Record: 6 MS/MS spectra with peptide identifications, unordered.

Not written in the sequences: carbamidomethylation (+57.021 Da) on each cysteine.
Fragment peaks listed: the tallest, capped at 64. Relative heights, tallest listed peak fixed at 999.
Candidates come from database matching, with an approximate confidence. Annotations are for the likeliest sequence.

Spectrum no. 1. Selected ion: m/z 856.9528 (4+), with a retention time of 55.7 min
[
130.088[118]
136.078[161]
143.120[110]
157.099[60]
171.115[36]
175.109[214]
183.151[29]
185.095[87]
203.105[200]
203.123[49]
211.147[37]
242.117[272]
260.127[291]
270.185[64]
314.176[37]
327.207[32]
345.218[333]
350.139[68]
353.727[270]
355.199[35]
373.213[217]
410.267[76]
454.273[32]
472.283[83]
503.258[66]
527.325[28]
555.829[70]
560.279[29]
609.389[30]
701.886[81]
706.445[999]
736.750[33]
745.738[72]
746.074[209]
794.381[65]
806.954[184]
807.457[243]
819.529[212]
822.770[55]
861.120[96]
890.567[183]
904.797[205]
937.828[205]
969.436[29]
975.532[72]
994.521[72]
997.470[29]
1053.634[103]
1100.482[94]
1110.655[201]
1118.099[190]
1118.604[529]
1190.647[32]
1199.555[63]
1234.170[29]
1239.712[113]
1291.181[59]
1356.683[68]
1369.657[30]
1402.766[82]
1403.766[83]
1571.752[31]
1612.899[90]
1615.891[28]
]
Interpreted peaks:
m/z 609.389: y5
m/z 706.445: y6 +P
m/z 353.727: y6²⁺
m/z 819.529: y7 +L
m/z 410.267: y7²⁺
m/z 890.567: y8 +A
m/z 1053.634: y9 +Y
m/z 527.325: y9²⁺
m/z 1110.655: y10 +G
m/z 555.829: y10²⁺
m/z 1402.766: y12 +YE
m/z 701.886: y12²⁺
m/z 1612.899: y14 +PI
m/z 806.954: y14²⁺
m/z 242.117: internal-TTG-H2O
m/z 260.127: internal-TTG
m/z 270.185: internal-GIV
m/z 350.139: internal-YEG
m/z 373.213: internal-TTGI
m/z 503.258: internal-PIYE
m/z 560.279: internal-PIYEG
m/z 136.078: immonium Y
m/z 807.457: y14²⁺ isotope
m/z 1403.766: y12 isotope
Rank 1: GRTTGIVM[+15.9949]DSGDGVTHIVPIYEGYALPHAILR
Assignment confidence: 90%
Precursor mass error: +6.2 ppm
Bond coverage: 8 of 31
Protein match: Beta-actin-like protein 2 (ACTBL2, Q562R1)

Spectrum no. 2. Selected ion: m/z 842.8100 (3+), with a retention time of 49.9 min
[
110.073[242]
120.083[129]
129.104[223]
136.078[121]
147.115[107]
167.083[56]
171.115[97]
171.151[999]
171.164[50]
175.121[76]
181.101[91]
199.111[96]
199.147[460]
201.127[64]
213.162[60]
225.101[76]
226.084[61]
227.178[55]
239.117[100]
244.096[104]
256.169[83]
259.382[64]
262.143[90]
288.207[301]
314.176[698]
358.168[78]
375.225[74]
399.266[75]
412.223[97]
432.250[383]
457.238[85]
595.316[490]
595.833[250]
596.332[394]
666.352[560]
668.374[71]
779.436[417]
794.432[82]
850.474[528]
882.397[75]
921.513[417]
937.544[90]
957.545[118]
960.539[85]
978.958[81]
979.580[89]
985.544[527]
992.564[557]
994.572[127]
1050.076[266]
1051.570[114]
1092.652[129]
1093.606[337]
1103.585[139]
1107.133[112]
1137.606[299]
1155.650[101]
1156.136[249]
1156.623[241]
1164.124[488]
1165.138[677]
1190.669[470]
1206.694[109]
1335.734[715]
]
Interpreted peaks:
m/z 147.115: y1 +K
m/z 262.143: y2 +D
m/z 375.225: y3 +L
m/z 432.250: y4 +G
m/z 595.316: y5 +Y
m/z 666.352: y6 +A
m/z 779.436: y7 +I
m/z 850.474: y8 +A
m/z 921.513: y9 +A
m/z 992.564: y10 +A
m/z 1093.606: y11 +T
m/z 595.833: y12²⁺ +P
m/z 1190.669: b23²⁺
m/z 129.104: y1-H2O
m/z 256.169: internal-AAI
m/z 412.223: internal-PTAAA
m/z 136.078: immonium Y
Rank 1: ITGLNVLRIINEPTAAAIAYGLDK
Assignment confidence: 90%
Precursor mass error: -5.4 ppm
Bond coverage: 12 of 23
Protein match: Heat shock-related 70 kDa protein 2 (HSPA2, P54652)

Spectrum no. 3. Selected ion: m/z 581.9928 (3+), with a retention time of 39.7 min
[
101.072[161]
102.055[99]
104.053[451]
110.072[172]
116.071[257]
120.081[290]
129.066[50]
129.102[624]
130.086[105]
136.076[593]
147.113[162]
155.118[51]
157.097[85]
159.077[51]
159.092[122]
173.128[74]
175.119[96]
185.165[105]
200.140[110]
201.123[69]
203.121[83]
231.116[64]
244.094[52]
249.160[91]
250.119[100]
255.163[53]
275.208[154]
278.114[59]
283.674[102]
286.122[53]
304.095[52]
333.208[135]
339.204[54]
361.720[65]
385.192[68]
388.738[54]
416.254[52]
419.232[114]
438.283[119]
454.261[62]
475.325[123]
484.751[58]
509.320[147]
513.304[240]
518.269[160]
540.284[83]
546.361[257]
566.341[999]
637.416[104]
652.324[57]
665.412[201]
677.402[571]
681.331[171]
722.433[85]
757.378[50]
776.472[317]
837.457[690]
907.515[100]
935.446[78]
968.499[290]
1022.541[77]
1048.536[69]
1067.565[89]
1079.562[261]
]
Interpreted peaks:
m/z 147.113: y1 +K
m/z 275.208: y2 +K
m/z 475.325: y4 +TV
m/z 546.361: y5 +A
m/z 677.402: y6 +M
m/z 339.204: y6²⁺
m/z 776.472: y7 +V
m/z 388.738: y7²⁺
m/z 907.515: y8 +M
m/z 454.261: y8²⁺
m/z 1022.541: y9 +D
m/z 1079.562: y10 +G
m/z 540.284: y10²⁺
m/z 438.283: b4
m/z 509.320: b5 +A
m/z 255.163: b5²⁺
m/z 566.341: b6 +G
m/z 283.674: b6²⁺
m/z 665.412: b7 +V
m/z 333.208: b7²⁺
m/z 722.433: b8 +G
m/z 361.720: b8²⁺
m/z 837.457: b9 +D
m/z 419.232: b9²⁺
m/z 968.499: b10 +M
m/z 484.751: b10²⁺
m/z 1067.565: b11 +V
m/z 129.102: y1-H2O
m/z 130.086: y1-NH3
m/z 175.119: b3-H2O²⁺
m/z 637.416: a7
m/z 101.072: internal-AG-CO
m/z 129.066: internal-AG
m/z 157.097: internal-GV
m/z 173.128: internal-TV-CO
m/z 201.123: internal-TV
m/z 203.121: internal-MV-CO
m/z 231.116: internal-MV
m/z 304.095: internal-GDM
m/z 104.053: immonium M
Rank 1: RLPAAGVGDMVMATVKK
Assignment confidence: 99%
Precursor mass error: +1.7 ppm
Bond coverage: 12 of 16
Protein match: Large ribosomal subunit protein uL14 (RPL23, P62829)

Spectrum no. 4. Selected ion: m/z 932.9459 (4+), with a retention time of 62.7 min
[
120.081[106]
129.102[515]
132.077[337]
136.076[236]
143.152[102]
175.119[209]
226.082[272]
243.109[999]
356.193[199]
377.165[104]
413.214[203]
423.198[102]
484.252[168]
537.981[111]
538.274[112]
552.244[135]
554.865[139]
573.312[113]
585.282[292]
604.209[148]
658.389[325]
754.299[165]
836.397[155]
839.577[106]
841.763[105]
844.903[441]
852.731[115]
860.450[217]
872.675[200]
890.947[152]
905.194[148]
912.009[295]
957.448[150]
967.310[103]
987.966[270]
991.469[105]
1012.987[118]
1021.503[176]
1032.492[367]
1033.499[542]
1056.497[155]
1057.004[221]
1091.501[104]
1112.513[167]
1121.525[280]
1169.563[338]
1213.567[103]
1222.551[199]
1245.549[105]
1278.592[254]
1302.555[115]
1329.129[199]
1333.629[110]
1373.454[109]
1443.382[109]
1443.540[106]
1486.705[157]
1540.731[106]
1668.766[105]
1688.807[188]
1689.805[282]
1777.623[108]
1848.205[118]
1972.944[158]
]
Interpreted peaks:
m/z 175.119: y1 +R
m/z 658.389: y5
m/z 860.450: y7 +SD
m/z 1032.492: y9 +GD
m/z 1169.563: y10 +H
m/z 585.282: y10²⁺
m/z 844.903: y15²⁺
m/z 243.109: b2 +NQ
m/z 356.193: b3 +I
m/z 413.214: b4 +G
m/z 484.252: b5 +A
m/z 226.082: b2-NH3
m/z 423.198: internal-HGID
m/z 120.081: immonium F
m/z 136.076: immonium Y
m/z 1033.499: y9 isotope
Rank 1: NQIGAKFWEVISDEHGIDPTGTYHGDSDLQLER as its M+1 isotope
Assignment confidence: 90%
Bond coverage: 10 of 32

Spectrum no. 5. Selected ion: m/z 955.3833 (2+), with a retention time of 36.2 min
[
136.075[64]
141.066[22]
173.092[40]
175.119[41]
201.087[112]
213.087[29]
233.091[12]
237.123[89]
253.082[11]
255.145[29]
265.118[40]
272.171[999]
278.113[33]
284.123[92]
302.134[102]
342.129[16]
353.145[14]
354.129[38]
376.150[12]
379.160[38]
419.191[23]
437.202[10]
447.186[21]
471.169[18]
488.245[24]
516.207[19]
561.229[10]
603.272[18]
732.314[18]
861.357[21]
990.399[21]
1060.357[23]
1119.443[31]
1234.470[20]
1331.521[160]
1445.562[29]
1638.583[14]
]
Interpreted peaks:
m/z 175.119: y1 +R
m/z 272.171: y2 +P
m/z 488.245: y4 +TD
m/z 603.272: y5 +D
m/z 732.314: y6 +E
m/z 861.357: y7 +E
m/z 990.399: y8 +E
m/z 1119.443: y9 +E
m/z 1234.470: y10 +D
m/z 1331.521: y11 +P
m/z 1445.562: y12 +N
m/z 201.087: b2 +AE
m/z 302.134: b3 +T
m/z 1638.583: b14
m/z 255.145: y2-NH3
m/z 284.123: b3-H2O
m/z 447.186: b4-H2O
m/z 561.229: b5-H2O
m/z 173.092: a2
m/z 213.087: internal-PD
m/z 237.123: internal-TY-CO
m/z 265.118: internal-TY
m/z 278.113: internal-YN
m/z 342.129: internal-PDE
m/z 379.160: internal-TYN
m/z 471.169: internal-PDEE
m/z 136.075: immonium Y
Rank 1: AETYNPDEEEEDTDPR
Assignment confidence: 99%
Precursor mass error: +1.2 ppm
Bond coverage: 13 of 15
Protein match: cAMP-dependent protein kinase type II-alpha regulatory subunit (PRKAR2A, P13861)

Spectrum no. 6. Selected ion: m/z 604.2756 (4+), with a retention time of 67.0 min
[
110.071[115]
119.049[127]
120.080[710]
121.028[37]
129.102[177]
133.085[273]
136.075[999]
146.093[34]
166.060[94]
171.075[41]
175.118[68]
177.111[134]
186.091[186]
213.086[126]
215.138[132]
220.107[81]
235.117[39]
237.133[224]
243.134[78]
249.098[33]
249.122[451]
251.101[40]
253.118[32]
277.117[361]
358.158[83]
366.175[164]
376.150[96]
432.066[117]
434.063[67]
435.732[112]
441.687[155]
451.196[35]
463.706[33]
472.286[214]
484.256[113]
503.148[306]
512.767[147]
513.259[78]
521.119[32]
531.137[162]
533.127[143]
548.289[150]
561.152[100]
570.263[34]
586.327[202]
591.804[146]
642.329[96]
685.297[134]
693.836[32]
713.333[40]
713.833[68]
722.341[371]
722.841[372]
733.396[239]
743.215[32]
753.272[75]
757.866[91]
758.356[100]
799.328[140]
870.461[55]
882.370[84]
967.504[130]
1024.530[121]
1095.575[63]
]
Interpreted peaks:
m/z 175.118: y1 +R
m/z 472.286: y4 +PLS
m/z 586.327: y5 +N
m/z 733.396: y6 +F
m/z 870.461: y7 +H
m/z 435.732: y7²⁺
m/z 967.504: y8 +P
m/z 484.256: y8²⁺
m/z 1024.530: y9 +G
m/z 512.767: y9²⁺
m/z 1095.575: y10 +A
m/z 548.289: y10²⁺
m/z 591.804: y11²⁺ +S
m/z 642.329: y12²⁺ +T
m/z 722.341: y13²⁺ +C
m/z 713.333: y13-H2O²⁺
m/z 713.833: y13-NH3²⁺
m/z 110.071: immonium H
m/z 120.080: immonium F
m/z 722.841: y13²⁺ isotope
Rank 1: [+42.0106]-HEFGDNTAGCTSAGPHFNPLSR
Assignment confidence: 90%
Precursor mass error: +9.4 ppm
Bond coverage: 11 of 21
Protein match: Superoxide dismutase [Cu-Zn] (SOD1, P00441)

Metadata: Source organism: Homo sapiens. The technique used to fragment the peptides was HCD.